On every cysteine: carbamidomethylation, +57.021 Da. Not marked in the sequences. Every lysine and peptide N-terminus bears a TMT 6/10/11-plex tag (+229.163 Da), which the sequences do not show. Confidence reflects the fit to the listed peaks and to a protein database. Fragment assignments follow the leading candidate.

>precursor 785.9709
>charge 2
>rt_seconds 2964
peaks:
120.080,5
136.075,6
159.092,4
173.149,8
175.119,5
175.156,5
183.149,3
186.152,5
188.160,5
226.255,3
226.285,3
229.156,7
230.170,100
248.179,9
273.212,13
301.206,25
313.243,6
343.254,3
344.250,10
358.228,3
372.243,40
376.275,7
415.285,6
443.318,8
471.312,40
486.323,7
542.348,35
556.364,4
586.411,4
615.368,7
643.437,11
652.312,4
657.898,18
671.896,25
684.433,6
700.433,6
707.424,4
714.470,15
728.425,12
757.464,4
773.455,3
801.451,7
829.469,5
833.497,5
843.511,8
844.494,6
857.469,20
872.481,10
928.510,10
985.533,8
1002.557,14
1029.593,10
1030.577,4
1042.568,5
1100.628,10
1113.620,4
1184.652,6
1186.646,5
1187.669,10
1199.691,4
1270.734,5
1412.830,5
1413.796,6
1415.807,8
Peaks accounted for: 229.156 = y_2 | 586.411 = y_3 | 643.437 = y_4 | 714.470 = y_5 | 843.511 = y_6 | 1029.593 = y_7 | 1100.628 = y_8 | 1199.691 = y_9 | 1270.734 = y_10 | 301.206 = b_1 | 372.243 = b_2 | 471.312 = b_3 | 542.348 = b_4 | 728.425 = b_5 | 857.469 = b_6 | 928.510 = b_7 | 985.533 = b_8 | 671.896 = b_9(2+) | 273.212 = a_1 | 344.250 = a_2 | 443.318 = a_3 | 700.433 = a_5 | 829.469 = a_6 | 415.285 = GK internal | 486.323 = AGK internal | 615.368 = EAGK internal | 159.092 = imm(W) | 230.170 = intact tag
Likeliest peptide: AAVAWEAGKPL - very high, 99%
Mods: only the fixed ones; Error: -0.8 ppm; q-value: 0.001; Protein match: Alcohol dehydrogenase class-3 (ADH5, P11766); Protein positions: 10-20; Taxon: Homo sapiens; Peptide ends: one end was not made by the enzyme; Order taken from the database: P10-L11

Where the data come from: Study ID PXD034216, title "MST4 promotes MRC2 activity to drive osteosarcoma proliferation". Sample from Homo sapiens. Sample details: strain: SaOS-2; material: osteosarcoma cells; tmt mix: MST4 overexpression and empty vector control, three replicates each. Digestion of the proteins employed trypsin. Acquisition: HCD on Orbitrap Fusion.